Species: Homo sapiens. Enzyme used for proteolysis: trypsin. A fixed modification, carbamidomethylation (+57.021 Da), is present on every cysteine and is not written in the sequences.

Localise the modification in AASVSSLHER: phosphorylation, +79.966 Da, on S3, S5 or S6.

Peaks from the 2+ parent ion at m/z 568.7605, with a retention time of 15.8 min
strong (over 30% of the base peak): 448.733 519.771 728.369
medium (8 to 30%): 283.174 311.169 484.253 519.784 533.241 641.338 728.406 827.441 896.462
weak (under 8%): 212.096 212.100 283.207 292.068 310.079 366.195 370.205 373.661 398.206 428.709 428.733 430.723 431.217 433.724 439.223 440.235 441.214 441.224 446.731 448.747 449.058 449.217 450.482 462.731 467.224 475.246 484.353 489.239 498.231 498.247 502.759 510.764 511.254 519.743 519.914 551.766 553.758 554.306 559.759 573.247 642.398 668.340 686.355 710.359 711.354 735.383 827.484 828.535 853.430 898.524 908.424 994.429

S3 is the site: AAS[Phospho]VSSLHER. Evidence: b3 at 310.079, y6 at 728.369 and y7 at 827.441. Fits S3. Does not fit S5. Judged by y5 at 641.338, y6 at 728.369 and y7 at 827.441, the fit is to S3 and not to S6.

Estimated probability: 0.99
Labelled peaks:
- b3-H3PO4, 212.100
- b3-H2O, 292.068
- b3, 310.079
- b4-H3PO4, 311.169
- b5-H3PO4, 398.206
- y3, 441.224
- y8-H3PO4(2+), 448.733
- int(SLHE), 467.224
- y9-H3PO4(2+), 484.253
- p-H3PO4(2+), 519.771
- y9(2+), 533.241
- y4, 554.306
- p-H2O(2+), 559.759
- y5, 641.338
- y6-H2O, 710.359
- y6-NH3, 711.354
- y6, 728.369
- b8-H3PO4, 735.383
- y7, 827.441
- y8-H3PO4, 896.462
- y8, 994.429